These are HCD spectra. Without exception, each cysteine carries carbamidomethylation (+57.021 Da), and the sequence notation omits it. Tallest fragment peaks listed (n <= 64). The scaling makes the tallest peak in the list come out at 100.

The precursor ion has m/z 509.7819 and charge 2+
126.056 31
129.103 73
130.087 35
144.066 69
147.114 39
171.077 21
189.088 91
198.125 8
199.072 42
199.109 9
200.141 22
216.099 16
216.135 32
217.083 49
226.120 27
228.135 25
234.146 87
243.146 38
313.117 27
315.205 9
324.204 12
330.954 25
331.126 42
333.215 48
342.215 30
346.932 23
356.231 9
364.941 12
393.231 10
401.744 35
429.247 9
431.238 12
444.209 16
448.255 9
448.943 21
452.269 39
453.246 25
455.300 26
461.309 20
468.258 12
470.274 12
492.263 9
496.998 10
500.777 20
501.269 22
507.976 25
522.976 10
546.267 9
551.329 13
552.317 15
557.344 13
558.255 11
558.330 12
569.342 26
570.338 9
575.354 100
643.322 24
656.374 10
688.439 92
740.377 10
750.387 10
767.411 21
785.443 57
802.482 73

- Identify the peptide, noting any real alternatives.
  DTNLNKVSK
Reliability: almost certain

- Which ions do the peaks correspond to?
  147.11,y1
234.15,y2
333.22,y3
461.31,y4
575.35,y5
688.44,y6
802.48,y7
401.74,y7^2
452.27,y8^2
217.08,b2
331.13,b3
444.21,b4
558.26,b5
129.10,y1-H2O
130.09,y1-NH3
216.14,y2-H2O
315.21,y3-H2O
557.34,y5-H2O
558.33,y5-NH3
393.23,y7-NH3^2
199.07,b2-H2O
313.12,b3-H2O
767.41,b7-H2O
189.09,a2
500.78,prec-H2O^2
501.27,prec-NH3^2
200.14,internal NL-CO
216.10,internal TN
228.14,internal NL
243.15,internal NK
342.22,internal NKV
356.23,internal LNK
429.25,internal NKVS
455.30,internal LNKV
470.27,internal NLNK

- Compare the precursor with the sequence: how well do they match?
  Calc. m/z 509.7800, error +3.7 ppm.